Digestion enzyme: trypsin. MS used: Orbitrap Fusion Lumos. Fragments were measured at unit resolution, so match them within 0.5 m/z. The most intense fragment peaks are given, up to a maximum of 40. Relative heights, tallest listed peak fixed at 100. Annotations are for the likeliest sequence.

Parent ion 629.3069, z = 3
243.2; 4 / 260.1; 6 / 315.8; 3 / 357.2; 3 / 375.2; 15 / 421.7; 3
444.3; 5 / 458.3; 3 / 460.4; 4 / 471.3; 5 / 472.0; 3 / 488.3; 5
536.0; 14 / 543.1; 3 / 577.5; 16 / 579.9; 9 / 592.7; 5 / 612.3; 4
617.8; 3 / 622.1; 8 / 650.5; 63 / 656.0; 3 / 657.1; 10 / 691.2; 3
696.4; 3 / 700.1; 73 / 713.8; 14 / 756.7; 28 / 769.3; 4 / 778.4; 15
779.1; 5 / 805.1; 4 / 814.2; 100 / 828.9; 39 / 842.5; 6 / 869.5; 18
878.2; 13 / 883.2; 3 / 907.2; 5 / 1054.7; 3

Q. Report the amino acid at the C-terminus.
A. R, arginine.

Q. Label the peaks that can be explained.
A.
444.3 y3
315.8 y5 2+
842.5 y7
536.0 y9 2+
622.1 y11 2+
650.5 y12 2+
700.1 y13 2+
756.7 y14 2+
814.2 y15 2+
878.2 y16 2+
260.1 b2
375.2 b3
488.3 b4
612.3 y5-H2O
243.2 b2-NH3
357.2 b3-H2O
579.9 y16-H2O 3+ or y16-NH3 3+

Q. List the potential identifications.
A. MQDIVGGDEVPDADRLR 0.99

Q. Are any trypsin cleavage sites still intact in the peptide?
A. 1, on the C-terminal side of R15.